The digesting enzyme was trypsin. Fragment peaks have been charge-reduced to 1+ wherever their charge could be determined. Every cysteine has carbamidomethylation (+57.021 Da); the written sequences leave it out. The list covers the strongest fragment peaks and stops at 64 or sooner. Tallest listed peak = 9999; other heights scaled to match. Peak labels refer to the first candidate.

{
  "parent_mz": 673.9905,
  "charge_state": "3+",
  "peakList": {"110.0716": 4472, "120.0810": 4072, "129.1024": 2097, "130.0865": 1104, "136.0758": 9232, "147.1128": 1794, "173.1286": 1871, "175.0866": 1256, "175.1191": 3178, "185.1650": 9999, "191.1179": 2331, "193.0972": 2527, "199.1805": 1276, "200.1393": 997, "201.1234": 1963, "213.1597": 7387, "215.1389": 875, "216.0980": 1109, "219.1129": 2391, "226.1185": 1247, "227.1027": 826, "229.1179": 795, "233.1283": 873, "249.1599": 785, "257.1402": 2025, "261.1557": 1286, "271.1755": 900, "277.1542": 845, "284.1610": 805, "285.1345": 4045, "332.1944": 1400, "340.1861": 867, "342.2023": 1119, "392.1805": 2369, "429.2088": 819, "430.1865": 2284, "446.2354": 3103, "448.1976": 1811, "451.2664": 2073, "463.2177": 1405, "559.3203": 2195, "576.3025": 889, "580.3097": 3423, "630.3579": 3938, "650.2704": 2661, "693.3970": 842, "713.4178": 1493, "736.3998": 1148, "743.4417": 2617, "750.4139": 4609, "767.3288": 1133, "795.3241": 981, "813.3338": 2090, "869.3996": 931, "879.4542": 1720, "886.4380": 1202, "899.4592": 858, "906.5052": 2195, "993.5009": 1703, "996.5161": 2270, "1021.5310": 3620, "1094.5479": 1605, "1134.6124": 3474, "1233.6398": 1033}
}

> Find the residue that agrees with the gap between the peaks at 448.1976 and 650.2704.
Measured gap 202.0728 versus residue mass 202.0742: a match to tryptophan (W) with oxidation.

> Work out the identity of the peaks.
y1	175.1191
y3	451.2664
y4	580.3097
y5	693.3970
y6	750.4139
y7	879.4542
y8	993.5009
y9	1094.5479
b2	285.1345
b3	448.1976
b4	650.2704
b5	813.3338
y2-NH3	271.1755
b3-H2O	430.1865
b5-H2O	795.3241
a2	257.1402
int. GIEY	463.2177
imm H	110.0716
imm F	120.0810
imm Y	136.0758

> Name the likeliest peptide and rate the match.
HFYW[Oxidation]YLTNEGIEYLR (90%)

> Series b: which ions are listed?
b2, b3, b4 and b5.

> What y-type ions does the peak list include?
y1, y3, y4, y5, y6, y7, y8 and y9.

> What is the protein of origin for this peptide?
Small ribosomal subunit protein eS10 (RpS10, Q962R9, Spodoptera frugiperda), residues 64 to 78 (not unique: other genes encoding it, 1).

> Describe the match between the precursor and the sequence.
From the calculated m/z, 673.9915, an error of -1.5 ppm follows.